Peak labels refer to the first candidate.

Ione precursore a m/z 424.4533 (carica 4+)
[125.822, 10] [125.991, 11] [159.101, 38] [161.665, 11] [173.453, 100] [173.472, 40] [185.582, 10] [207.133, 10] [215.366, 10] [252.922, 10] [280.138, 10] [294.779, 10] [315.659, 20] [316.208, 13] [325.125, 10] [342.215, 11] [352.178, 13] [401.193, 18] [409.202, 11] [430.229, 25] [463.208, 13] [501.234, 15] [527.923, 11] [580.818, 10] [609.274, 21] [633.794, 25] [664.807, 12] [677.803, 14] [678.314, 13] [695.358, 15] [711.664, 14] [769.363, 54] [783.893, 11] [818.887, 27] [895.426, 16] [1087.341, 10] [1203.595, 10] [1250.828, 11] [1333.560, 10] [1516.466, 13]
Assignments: 159.101 z1; 430.229 z3; 280.138 z4²⁺; 315.659 z5²⁺; 401.193 z7²⁺; 501.234 z9²⁺; 609.274 z11²⁺; 677.803 z12²⁺; 342.215 c4; 695.358 c7; 895.426 c9; 633.794 c13²⁺; 769.363 c15²⁺
Best candidate: VGPAHSEAENGAEDRR
Confidence: 99%
Calculated mass: 1693.7768 Da
Error: +4.3 ppm
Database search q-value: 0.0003
From protein: GRAM domain-containing protein (Gramd2b, Q9D318)
Protein positions: 106-121
Order not fixed by the main ion series: V1-A4, S6-E7, A8-E9, N10-G11, D14-R15

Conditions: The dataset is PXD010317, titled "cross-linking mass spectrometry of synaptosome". Organism: Mus musculus. Conditions of this sample: run type: fraction series; strain: C57BL/6; material: cerebellum; extract: synaptosome fraction; treatment: DSSO cross-linking; fraction: SCX fraction 19. The enzyme used for digestion was trypsin. MS/MS on LTQ Orbitrap Elite, fragmentation by ETD.